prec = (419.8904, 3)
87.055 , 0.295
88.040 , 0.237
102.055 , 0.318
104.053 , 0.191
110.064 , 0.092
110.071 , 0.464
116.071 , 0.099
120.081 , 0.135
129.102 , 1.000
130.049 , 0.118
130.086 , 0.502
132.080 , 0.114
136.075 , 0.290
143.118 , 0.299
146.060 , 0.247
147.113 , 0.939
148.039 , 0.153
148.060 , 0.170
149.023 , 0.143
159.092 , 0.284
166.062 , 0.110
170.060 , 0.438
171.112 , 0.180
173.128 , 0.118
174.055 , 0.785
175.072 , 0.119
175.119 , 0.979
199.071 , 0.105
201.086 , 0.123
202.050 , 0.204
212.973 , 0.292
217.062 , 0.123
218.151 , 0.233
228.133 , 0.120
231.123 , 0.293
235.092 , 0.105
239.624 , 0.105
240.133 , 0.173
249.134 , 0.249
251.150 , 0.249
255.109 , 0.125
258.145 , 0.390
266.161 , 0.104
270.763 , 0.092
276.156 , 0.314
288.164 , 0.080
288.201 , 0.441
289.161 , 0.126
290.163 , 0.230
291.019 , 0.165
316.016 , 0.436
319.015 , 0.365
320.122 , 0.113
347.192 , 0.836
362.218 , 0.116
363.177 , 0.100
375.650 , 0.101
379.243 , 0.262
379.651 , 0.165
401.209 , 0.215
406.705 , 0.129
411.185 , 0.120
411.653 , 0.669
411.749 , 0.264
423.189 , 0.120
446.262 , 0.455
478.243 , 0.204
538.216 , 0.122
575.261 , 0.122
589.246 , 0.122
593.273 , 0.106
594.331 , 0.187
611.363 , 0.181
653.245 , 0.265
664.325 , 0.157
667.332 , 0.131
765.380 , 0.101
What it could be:
#1 KHINTW(diox)VAEK	90%
Mods: dioxidation on W6; Mass error: -1.6 ppm; Share of listed intensity explained: 37%; Cleavages seen: 8 of 9; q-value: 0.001; Neutral mass: 1256.649 Da
Peak annotations: 147.113 y1 +K, 276.156 y2 +E, 347.192 y3 +A, 446.262 y4 +V, 664.325 y5 +W(diox), 765.380 y6 +T, 266.161 b2 +KH, 379.243 b3 +I, 594.331 b5 +NT, 406.705 b6^2 +W(diox), 129.102 y1-18, 130.086 y1-17, 258.145 y2-18, 249.134 b2-17, 362.218 b3-17, 289.161 b5-17^2, 87.055 immonium N, 102.055 immonium E, 110.071 immonium H, 159.092 immonium W

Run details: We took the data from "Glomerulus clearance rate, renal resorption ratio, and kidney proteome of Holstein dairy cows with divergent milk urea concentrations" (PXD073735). Sampled organism(s): Bos taurus. The proteins underwent trypsin digestion. Acquired on Q Exactive HF.